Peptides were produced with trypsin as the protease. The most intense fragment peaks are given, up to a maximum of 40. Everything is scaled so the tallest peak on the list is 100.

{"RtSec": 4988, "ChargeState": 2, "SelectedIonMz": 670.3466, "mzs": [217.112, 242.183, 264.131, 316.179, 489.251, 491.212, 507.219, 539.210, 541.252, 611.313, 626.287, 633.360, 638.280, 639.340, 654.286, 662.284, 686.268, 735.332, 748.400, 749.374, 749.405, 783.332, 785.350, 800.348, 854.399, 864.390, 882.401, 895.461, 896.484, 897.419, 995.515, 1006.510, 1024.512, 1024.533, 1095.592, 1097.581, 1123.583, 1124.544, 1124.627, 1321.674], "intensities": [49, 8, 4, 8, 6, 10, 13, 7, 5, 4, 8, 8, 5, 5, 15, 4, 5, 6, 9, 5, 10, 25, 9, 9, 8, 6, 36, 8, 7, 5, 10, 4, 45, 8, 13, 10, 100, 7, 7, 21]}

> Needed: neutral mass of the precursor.
Taking the proton mass 1.00728 off the m/z and then multiplying by 2 gives 1338.679 Da.

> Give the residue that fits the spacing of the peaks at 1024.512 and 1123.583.
Difference 99.071, in line with valine (V) (residue mass 99.068).

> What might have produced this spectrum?
KIPFFDFEVPT - 99%

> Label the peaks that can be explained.
1123.583: b9
1024.512: b8
783.332: int PFFDFE
654.286: int PFFDF
507.219: int PFFD
491.212: int DFEV
748.400: b6
854.399: y7
895.461: b7
242.183: b2
539.210: int FDFE
1006.510: b8-H2O

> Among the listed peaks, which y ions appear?
y7.

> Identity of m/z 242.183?
m/z 242.183 is b2: the first 2 residues (KI), charge 1+.